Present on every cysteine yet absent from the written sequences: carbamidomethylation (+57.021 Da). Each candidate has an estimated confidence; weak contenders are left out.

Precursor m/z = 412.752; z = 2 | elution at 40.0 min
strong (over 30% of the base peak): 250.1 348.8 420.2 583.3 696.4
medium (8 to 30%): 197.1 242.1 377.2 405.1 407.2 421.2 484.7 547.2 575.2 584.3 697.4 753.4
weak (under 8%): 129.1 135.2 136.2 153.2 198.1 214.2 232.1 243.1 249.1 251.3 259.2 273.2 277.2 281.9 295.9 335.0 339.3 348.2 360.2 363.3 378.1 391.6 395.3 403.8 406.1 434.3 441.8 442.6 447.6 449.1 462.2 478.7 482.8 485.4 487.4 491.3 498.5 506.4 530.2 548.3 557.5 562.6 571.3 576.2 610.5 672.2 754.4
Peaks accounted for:
b2	129.1
y1	153.2
a3	214.2
y2-H2O	232.1
b3	242.1
y2	250.1
y6^2	348.8
y3	363.3
y7^2 or a4	377.2
b4	405.1
b4 iso1	406.1
y4	420.2
y4 iso1	421.2
b5	462.2
b6	575.2
b6 iso1	576.2
y5	583.3
y5 iso1	584.3
y6	696.4
y6 iso1	697.4
y7	753.4
y7 iso1	754.4
Rank 1: AGLYGLPK[+6.0201] (firm)
Modified residues: a heavy SILAC label on K8 | Explained intensity: 72% | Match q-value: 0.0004 | Protein's organism: Mus musculus | Precursor neutral mass: 823.489 Da

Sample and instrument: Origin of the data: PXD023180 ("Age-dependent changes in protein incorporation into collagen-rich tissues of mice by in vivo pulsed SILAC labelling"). The sample was sourced from Mus musculus. Digested with trypsin. Fragmentation: CID. Expect fragment mass errors of up to 0.5 m/z.